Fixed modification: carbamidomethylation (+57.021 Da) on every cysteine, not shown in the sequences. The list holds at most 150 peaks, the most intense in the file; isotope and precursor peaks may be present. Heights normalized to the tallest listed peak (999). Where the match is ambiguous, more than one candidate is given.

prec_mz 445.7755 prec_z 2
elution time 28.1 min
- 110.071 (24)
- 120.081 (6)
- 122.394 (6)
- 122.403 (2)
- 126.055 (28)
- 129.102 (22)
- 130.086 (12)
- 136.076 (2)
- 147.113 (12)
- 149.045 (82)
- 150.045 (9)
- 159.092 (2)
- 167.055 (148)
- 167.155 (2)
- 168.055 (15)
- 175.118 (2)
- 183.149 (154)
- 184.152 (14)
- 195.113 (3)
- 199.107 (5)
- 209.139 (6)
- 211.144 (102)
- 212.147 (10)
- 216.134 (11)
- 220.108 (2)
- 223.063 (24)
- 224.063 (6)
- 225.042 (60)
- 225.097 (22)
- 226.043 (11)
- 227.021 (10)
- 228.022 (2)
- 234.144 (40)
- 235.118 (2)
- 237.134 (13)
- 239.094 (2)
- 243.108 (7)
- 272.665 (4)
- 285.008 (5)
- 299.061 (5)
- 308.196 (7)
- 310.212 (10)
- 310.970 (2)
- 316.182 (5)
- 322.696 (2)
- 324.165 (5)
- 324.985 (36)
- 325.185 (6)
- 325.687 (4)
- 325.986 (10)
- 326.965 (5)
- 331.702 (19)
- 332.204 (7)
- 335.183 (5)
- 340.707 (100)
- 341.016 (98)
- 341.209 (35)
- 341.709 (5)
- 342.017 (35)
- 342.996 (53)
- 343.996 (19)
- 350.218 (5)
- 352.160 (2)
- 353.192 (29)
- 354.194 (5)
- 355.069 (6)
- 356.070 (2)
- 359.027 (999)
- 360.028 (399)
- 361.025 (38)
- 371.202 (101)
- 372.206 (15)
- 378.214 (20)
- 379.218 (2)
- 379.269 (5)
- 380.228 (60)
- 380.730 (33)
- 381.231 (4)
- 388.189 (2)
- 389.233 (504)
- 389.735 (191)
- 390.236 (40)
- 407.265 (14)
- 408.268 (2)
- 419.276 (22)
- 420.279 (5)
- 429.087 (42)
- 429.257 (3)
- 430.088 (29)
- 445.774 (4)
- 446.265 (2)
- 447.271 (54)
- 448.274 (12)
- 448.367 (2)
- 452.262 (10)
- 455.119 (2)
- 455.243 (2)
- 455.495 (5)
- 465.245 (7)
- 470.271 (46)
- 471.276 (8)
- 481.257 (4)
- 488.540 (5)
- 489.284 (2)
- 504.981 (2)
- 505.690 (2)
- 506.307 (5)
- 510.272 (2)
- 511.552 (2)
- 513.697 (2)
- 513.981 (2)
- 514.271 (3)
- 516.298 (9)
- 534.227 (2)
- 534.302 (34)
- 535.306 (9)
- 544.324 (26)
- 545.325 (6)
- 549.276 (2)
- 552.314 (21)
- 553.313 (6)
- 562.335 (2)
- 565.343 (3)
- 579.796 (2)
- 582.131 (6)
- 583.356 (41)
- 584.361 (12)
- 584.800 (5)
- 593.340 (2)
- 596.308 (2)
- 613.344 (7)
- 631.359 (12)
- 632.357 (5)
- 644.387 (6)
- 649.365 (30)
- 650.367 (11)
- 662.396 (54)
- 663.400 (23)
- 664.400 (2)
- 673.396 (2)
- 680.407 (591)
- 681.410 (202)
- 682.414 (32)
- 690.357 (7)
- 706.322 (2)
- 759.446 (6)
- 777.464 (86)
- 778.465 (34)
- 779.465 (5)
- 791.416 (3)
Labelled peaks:
110.071: imm(H)
129.102: y1-H2O
130.086: y1-NH3
147.113: y1
183.149: a2
184.152: a2 13C
195.113: PP internal
209.139: VH-CO internal
211.144: b2
212.147: b2 13C
216.134: y2-H2O
225.097: HS internal
234.144: y2
237.134: VH internal
308.196: b3
310.212: PLV internal
324.165: VHS internal
331.702: y6-H2O++
332.204: y6-H2O++ 13C
340.707: y6++
341.209: y6++ 13C
341.709: y6++ 13C2
350.218: LVH internal
353.192: y3-H2O
354.194: y3-H2O 13C
371.202: y3
372.206: y3 13C
380.228: y7-H2O++
380.730: y7-H2O++ 13C
381.231: y7-H2O++ 13C2
389.233: y7++
389.735: y7++ 13C
390.236: y7++ 13C2
407.265: PPLV internal
408.268: PPLV internal 13C
445.774: prec++
447.271: PLVH internal
448.274: PLVH internal 13C
452.262: y4-H2O
470.271: y4
471.276: y4 13C
534.302: PLVHS internal
535.306: PLVHS internal 13C
544.324: PPLVH internal
545.325: PPLVH internal 13C
565.343: y5-H2O
583.356: y5
584.361: y5 13C
631.359: PPLVHS internal
632.357: PPLVHS internal 13C
662.396: y6-H2O
663.400: y6-H2O 13C
664.400: y6-H2O 13C2
680.407: y6
681.410: y6 13C
682.414: y6 13C2
759.446: y7-H2O
777.464: y7
778.465: y7 13C
779.465: y7 13C2
Leading candidate: IPPLVHSK
Chance of being right: 99%
PTMs: none | Chemical formula: C42H71N11O10 | Share of listed intensity explained: 54% | Measured neutral mass: 889.536 Da

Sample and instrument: Biological source: Homo sapiens. Peptides were generated by digestion with trypsin. Fragmented by HCD.